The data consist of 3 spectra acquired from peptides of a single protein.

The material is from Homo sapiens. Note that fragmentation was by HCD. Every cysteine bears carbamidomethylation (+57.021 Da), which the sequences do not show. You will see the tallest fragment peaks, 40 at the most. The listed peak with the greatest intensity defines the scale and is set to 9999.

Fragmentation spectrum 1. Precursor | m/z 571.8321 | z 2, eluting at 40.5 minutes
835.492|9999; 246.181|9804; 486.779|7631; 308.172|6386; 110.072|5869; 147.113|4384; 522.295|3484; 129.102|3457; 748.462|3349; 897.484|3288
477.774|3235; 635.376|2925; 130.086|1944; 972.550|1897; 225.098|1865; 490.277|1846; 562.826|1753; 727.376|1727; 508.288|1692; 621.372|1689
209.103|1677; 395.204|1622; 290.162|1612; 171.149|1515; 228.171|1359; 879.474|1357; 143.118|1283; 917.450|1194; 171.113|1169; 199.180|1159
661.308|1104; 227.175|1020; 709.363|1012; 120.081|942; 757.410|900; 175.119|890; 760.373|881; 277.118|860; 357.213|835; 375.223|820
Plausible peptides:
- VAHSIIFEVK [very high]
Fragment matches:
H immonium: 110.072
F immonium: 120.081
y1-18: 129.102
y1-17: 130.086
a2: 143.118
y1: 147.113
b2: 171.113
int(II-28): 199.180
int(AH): 209.103
int(HS): 225.098
int(II): 227.175
y2-18: 228.171
y2: 246.181
int(FE): 277.118
b3-18: 290.162
b3: 308.172
y3-18: 357.213
y3: 375.223
b4: 395.204
y8-18^2: 477.774
y8^2: 486.779
b5-18: 490.277
b5: 508.288
y4: 522.295
precursor-18^2: 562.826
b6: 621.372
y5: 635.376
y6: 748.462
y7: 835.492
b8-18: 879.474
b8: 897.484
y8: 972.550

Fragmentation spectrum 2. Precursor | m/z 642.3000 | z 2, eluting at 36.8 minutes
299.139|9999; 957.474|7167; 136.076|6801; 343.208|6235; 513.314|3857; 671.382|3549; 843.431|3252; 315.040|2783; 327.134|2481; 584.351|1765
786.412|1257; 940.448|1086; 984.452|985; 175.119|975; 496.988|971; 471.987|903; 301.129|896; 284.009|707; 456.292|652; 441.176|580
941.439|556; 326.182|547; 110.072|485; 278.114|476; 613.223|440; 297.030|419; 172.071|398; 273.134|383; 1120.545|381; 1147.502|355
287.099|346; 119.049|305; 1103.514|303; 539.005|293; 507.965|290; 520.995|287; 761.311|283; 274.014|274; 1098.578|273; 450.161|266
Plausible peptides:
- YYNGDSAGLPAR [high]
Fragment matches:
Y immonium: 136.076
int(NG): 172.071
y1: 175.119
int(YN): 278.114
int(NGD): 287.099
a2: 299.139
y3-17: 326.182
b2: 327.134
y3: 343.208
b3: 441.176
int(YNGD): 450.161
y4: 456.292
y5: 513.314
y6: 584.351
b5: 613.223
y7: 671.382
y8: 786.412
y9: 843.431
y10-17: 940.448
y10: 957.474
y11-17: 1103.514
y11: 1120.545

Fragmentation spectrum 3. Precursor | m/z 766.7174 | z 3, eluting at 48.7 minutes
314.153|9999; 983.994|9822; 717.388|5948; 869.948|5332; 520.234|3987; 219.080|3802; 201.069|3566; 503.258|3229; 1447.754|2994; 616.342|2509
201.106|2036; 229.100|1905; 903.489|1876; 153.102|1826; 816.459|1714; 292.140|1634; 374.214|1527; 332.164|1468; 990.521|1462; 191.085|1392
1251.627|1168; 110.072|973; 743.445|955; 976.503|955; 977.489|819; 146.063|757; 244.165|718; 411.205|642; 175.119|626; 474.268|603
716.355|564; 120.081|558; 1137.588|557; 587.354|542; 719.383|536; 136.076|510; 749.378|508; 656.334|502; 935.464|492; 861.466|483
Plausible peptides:
- MSIPMPGHPVNFSSVTLEQAR [very high]
Fragment matches:
H immonium: 110.072
F immonium: 120.081
y1: 175.119
a2: 191.085
b2-18: 201.069
int(PM-28): 201.106
b2: 219.080
int(PM): 229.100
int(PGH): 292.140
b3-18: 314.153
b3: 332.164
y3: 374.214
b4-18: 411.205
y4: 503.258
int(PMPGH): 520.234
y5: 616.342
y18^3: 656.334
y6: 717.388
y7: 816.459
y16^2: 869.948
y8: 903.489
y17^2: 935.464
y18^2: 983.994
y9: 990.521
y10: 1137.588
y11: 1251.627
y13: 1447.754

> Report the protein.
Ubiquitin-like modifier-activating enzyme ATG7 (ATG7, O95352).

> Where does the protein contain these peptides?
YYNGDSAGLPAR (51-62), VAHSIIFEVK (279-288), MSIPMPGHPVNFSSVTLEQAR (435-455).

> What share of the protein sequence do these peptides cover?
43 of 703 residues (6%).